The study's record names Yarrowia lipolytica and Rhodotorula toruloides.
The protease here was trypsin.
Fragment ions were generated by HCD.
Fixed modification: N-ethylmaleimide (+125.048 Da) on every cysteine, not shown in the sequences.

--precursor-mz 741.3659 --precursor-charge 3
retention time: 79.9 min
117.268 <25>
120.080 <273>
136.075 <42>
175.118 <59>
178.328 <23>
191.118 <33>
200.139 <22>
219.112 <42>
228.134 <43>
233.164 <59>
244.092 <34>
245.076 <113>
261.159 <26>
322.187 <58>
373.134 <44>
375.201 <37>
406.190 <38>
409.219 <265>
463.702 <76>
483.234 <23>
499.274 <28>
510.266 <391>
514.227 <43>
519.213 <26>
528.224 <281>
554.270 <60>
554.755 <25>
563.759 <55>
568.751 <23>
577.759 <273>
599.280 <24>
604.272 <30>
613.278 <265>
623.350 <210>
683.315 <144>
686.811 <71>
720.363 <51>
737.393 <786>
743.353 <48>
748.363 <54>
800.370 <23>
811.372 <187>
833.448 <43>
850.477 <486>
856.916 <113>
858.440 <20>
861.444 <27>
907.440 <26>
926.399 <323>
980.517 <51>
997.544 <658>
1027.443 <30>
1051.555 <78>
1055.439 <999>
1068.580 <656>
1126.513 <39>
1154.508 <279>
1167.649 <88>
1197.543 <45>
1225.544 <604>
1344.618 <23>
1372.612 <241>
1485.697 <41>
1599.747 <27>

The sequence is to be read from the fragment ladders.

The precursor has m/z 741.3659 and charge 3+, which gives a neutral mass of 2221.076 Da.

y ladder from the C-terminus, baseline water + proton = 19.018:
y1 175.118: +156.100 = R
y2 322.187: +147.069 = F
y3 409.219: +87.032 = S
y4 510.266: +101.047 = T
y5 623.350: +113.084 = L/I
y6 737.393: +114.043 = N
y7 850.477: +113.084 = L/I
y8 997.544: +147.067 = F
y9 1068.580: +71.036 = A
y10 1167.649: +99.069 = V
The gap from the last y ion to the whole peptide (MH+) is 1054.43, which corresponds to residues not identified by this step

b ladder, starting at 1.007 for a proton, read from the N-terminus:
b? 483.234: +482.227 = residues not identified by this step
b? 554.270: +71.036 = A
b? 683.315: +129.045 = E
b? 811.372: +128.057 = a gap that may be Q, or A + G (this step gives no order)
b? 926.399: +115.027 = D
b? 1055.439: +129.040 = E
b? 1154.508: +99.069 = V
b? 1225.544: +71.036 = A
b? 1372.612: +147.068 = F
b? 1485.697: +113.085 = L/I
b? 1599.747: +114.050 = N

These singly charged ions give only part of the sequence: [482.227 Da]AE[128.057 Da]DEVAFLNLTSFR. Read L as L or I.

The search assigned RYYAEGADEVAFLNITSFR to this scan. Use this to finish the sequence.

482.227 Da is RYY, whose residues add up to 482.228.
128.057 Da is GA, whose residues add up to 128.059.
Calculated mass 2221.080 Da; observed 2221.076 Da.

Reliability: 0.99
Peak assignments:
Imm-F: 120.080
Imm-Y: 136.075
y1: 175.118
AF-CO internal: 191.118
LN-CO internal: 200.139
AF internal: 219.112
LN internal: 228.134
FL-CO internal: 233.164
GAD internal: 244.092
DE internal: 245.076
FL internal: 261.159
y2: 322.187
EGAD internal: 373.134
FLN internal: 375.201
b7 2+: 406.190
y3: 409.219
b8 2+: 463.702
b3: 483.234
y8 2+: 499.274
y4: 510.266
b9 2+: 528.224
b4: 554.270
b10-H2O 2+: 568.751
b10 2+: 577.759
b11-H2O 2+: 604.272
b11 2+: 613.278
y5: 623.350
b5: 683.315
b12 2+: 686.811
y6-NH3: 720.363
y6: 737.393
b13 2+: 743.353
b14 2+: 800.370
b7: 811.372
y7-NH3: 833.448
y7: 850.477
b15 2+: 856.916
b16 2+: 907.440
b8: 926.399
y8-NH3: 980.517
y8: 997.544
a9: 1027.443
y9-NH3: 1051.555
b9: 1055.439
y9: 1068.580
a10: 1126.513
b10: 1154.508
y10: 1167.649
a11: 1197.543
b11: 1225.544
a12: 1344.618
b12: 1372.612
b13: 1485.697
b14: 1599.747